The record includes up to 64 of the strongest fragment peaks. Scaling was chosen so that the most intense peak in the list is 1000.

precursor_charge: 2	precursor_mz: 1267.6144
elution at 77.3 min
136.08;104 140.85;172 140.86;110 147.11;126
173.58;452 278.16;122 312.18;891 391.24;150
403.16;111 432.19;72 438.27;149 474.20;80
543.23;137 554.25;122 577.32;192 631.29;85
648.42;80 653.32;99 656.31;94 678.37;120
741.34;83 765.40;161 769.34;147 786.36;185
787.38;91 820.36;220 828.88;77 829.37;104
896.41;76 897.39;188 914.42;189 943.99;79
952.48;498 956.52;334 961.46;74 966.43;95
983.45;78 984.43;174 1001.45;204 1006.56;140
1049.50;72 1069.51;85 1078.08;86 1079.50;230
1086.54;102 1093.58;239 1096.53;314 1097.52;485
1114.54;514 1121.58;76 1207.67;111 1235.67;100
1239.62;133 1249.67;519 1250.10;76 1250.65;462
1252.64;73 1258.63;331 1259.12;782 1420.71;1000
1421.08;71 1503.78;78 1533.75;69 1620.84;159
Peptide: QYQASAHQSIPAMDQLSTWLMK - very high
Cleavages seen: 13 of 21
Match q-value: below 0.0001
Taxon: Mus musculus
Observed mass: 2533.214 Da
Order not fixed by the main ion series: Q1-H7, P11-M13
Fragment matches:
y1 147.11
y2 278.16
y3 391.24
y4 577.32
y5 678.37
y6 765.40
y8 1006.56
y9 1121.58
y12 1420.71
y14 1620.84
b7 786.36
b8 914.42
b9 1001.45
b10 1114.54
b15^2+ 828.88
y11-H2O^2+ 653.32
b3-NH3 403.16
b4-NH3 474.20
b6-H2O 631.29
b8-H2O 896.41
b8-NH3 897.39
b9-NH3 984.43
b10-H2O 1096.53
b10-NH3 1097.52
b15-NH3^2+ 820.36
a10 1086.54
prec-H2O^2+ 1258.63
prec-NH3^2+ 1259.12
internal-PAMDQ 543.23
internal-PAMDQL 656.31
Y immonium 136.08

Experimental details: The analysed material came from Mus musculus. Sample details: material: lacrimal gland; strain: BALB/c; health: healthy control; time: 38 weeks of age; extract: urea lysate, S-Trap tryptic digest. The proteins were cleaved with trypsin. Precursors were fragmented using HCD; instrument: Orbitrap Fusion ETD.